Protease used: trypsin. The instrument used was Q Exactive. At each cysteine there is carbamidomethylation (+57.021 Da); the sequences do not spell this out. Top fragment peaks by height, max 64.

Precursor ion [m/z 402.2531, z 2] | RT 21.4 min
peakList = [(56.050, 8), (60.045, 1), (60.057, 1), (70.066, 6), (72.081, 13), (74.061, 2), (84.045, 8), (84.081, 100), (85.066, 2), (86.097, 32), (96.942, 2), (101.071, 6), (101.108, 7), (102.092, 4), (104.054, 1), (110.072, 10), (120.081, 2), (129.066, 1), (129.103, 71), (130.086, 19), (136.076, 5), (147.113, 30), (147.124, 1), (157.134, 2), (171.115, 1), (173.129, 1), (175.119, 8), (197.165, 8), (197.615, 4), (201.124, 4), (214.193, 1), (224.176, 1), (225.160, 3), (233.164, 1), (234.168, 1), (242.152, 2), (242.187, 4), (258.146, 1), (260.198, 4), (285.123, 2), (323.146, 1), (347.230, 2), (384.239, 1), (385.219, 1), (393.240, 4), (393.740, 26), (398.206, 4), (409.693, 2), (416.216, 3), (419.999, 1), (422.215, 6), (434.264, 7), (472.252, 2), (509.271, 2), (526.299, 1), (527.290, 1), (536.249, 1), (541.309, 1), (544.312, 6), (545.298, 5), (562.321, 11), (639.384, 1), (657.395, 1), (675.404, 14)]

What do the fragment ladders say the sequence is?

Precursor m/z = 402.2531, charge = 2+, neutral mass = 802.492 Da.

y series, C-terminal residue first, counted from water plus a proton (19.018):
y1 147.113: +128.095 = K
y2 260.198: +113.085 = L/I
y3 347.230: +87.032 = S
y4 434.264: +87.034 = S
y5 562.321: +128.057 = Q
y6 675.404: +113.083 = L/I
Beyond the last y ion, up to the whole peptide (MH+): 128.09 = K

Stepping through the b ions from the N-terminus, beginning from a proton (1.007):
b2 242.187: +241.180 = a gap that fits K + L/I (order open)
b? 544.312: +302.125 = a stretch of undetermined residues
b? 657.395: +113.083 = L/I
The last b ion falls 128.09 short of MH+ minus water, which corresponds to K

Spectrum assigned to KLQSSLK (calc. 802.491 Da). The mass differences alone cannot distinguish L from I.

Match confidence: almost certain
Peaks accounted for:
K-NH3 immonium	84.081
y1-H2O	129.103
L/I immonium	86.097
y1	147.113
precursor-NH3^2	393.740
y1-NH3	130.086
y6	675.404
y5	562.321
Q-NH3 immonium	84.045
y4	434.264
a1	101.108
Q immonium	101.071
b5	544.312
y5-NH3	545.298
b2	242.187
y2	260.198
internal LQSS	416.216
b2-NH3	225.160
y3	347.230
b6	657.395
S immonium	60.045
b6-H2O	639.384
a2	214.193
b5-H2O	526.299
b2-H2O	224.176